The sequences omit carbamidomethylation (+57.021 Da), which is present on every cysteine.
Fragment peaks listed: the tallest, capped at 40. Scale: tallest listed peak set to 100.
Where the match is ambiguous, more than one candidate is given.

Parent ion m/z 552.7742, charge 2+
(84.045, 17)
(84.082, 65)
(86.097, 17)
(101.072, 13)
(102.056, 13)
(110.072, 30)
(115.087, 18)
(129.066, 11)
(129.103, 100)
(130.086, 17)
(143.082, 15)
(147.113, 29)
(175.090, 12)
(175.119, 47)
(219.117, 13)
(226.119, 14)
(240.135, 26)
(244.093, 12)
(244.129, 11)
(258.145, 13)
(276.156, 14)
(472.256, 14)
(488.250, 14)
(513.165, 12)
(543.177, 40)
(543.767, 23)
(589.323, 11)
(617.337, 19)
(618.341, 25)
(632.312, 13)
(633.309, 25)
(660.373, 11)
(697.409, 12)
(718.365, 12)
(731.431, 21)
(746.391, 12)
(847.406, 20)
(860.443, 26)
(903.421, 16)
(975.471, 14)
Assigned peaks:
mz,ion
147.113,y(1)
276.156,y(2)
589.323,y(5)
718.365,y(6)
847.406,y(7)
488.250,y(8)(2+)
258.145,b(2)
129.103,y(1)-H2O
130.086,y(1)-NH3
240.135,b(2)-H2O
102.056,a(1)
543.767,precursor-H2O(2+)
84.045,immonium E-H2O
84.082,immonium K-NH3
86.097,immonium L/I
Best hit: EKEEALEEK
Confidence: high
Modifications: none; Error: -0.7 ppm; Share of listed intensity explained: 46%; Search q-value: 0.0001; Source protein: Diacylglycerol kinase iota (Dgki, D3YWQ0); Order not shown by the fragments: A5-E7

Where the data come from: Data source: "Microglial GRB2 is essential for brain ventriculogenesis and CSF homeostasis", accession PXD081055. The sample material stems from Mus musculus. Experimental condition: material: whole brain; genotype: wild type (Grb2 fl/fl control). Digest: trypsin. Which instrument and fragmentation? Q Exactive Plus and HCD.